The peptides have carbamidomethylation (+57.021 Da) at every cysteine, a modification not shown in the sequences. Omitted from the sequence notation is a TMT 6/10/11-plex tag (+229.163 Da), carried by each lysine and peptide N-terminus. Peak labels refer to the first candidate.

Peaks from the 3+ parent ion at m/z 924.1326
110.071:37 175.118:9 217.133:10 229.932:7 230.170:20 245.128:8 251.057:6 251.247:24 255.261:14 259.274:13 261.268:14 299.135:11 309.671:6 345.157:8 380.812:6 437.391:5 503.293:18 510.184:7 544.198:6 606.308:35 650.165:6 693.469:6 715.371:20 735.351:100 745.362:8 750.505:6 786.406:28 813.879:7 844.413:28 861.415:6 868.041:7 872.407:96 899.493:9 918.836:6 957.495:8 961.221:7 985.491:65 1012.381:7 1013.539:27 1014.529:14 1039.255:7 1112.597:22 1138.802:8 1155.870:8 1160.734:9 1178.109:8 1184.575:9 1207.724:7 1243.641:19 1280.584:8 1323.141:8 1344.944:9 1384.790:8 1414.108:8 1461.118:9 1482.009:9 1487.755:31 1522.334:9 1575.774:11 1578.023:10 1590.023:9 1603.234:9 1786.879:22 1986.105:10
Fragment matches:
175.12,y1 +R
503.29,y5
715.37,y7 +PD
786.41,y8 +A
899.49,y9 +I
1013.54,y10 +N
1112.60,y11 +V
1243.64,y12 +M
1487.76,y14 +PF
606.31,b3 +FND
735.35,b4 +E
872.41,b5 +H
985.49,b6 +I
844.41,a5
957.50,a6
217.13,int PF-28
245.13,int PF
299.14,int PNS
345.16,int MVN
110.07,imm H
230.17,intact tag
Interpretation: FNDEHIPNSPFMVNIAPDSGLAR (0.99)
PTMs: only the fixed ones
Chemical formula: C120[13C]4H189N32[15N]O37S
Monoisotopic mass: 2769.3747 Da
Precursor mass error: +0.4 ppm
Share of listed intensity explained: 61%
Cleavages seen: 13 of 22
From protein: Filamin (MGAL_10B076693, A0A8B6H907)
Residues: 525-547
Observed mass: 2769.376 Da
Residues whose order the peaks leave open: F1-D3, P7-S9, P10-F11, P17-D18, S19-A22

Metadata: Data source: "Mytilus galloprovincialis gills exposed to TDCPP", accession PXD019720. The analysed material came from Mytilus galloprovincialis. Recorded for this sample: run type: fraction series; material: gills; mixed conditions: control, solvent control (acetone) and TDCPP 10 µg/L at 7 and 28 days; extract: high pH reversed-phase peptide fraction; fraction: fraction 5. Proteolysis: trypsin. Instrument: LTQ Orbitrap Elite.